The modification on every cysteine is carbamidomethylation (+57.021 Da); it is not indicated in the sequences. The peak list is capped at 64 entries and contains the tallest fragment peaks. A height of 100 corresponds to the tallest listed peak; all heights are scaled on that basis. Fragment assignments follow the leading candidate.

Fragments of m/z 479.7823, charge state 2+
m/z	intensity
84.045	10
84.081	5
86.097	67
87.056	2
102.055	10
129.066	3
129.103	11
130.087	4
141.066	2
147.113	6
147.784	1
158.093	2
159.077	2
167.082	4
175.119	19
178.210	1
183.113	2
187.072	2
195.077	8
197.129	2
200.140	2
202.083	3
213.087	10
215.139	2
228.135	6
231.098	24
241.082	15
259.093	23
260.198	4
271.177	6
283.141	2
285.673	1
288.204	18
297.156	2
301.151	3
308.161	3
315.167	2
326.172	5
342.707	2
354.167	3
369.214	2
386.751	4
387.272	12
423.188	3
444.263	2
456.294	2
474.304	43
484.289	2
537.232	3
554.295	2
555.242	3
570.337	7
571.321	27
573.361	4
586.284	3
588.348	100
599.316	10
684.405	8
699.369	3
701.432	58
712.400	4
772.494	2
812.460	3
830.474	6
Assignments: 175.119 (y1+) | 288.204 (y2+) | 474.304 (y4+) | 830.474 (y8+) | 158.093 (y1-NH3+) | 271.177 (y2-NH3+) | 456.294 (y4-H2O+) | 571.321 (y5-H2O+) | 315.167 (y6-NH3++) | 699.369 (y7-H2O+) | 812.460 (y8-H2O+) | 84.081 (Imm-K-NH3) | 86.097 (Imm-L/I)
Shortlist:
1) KLAGN(+0.98)VSIR | very likely
Mods: deamidation on N5
Elemental formula: C41H75N13O13
Monoisotopic mass: 957.5607 Da
Mass error: -11.1 ppm
Bonds covered: 4 of 8
Neutral mass: 957.550 Da

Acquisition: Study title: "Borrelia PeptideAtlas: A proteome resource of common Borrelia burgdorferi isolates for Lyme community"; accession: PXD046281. The sample analysed here came from Borreliella burgdorferi. The sample: run type: fraction series; strain: B31-5A4; extract: total proteome, high pH reversed-phase fractionation; fraction: fraction 8.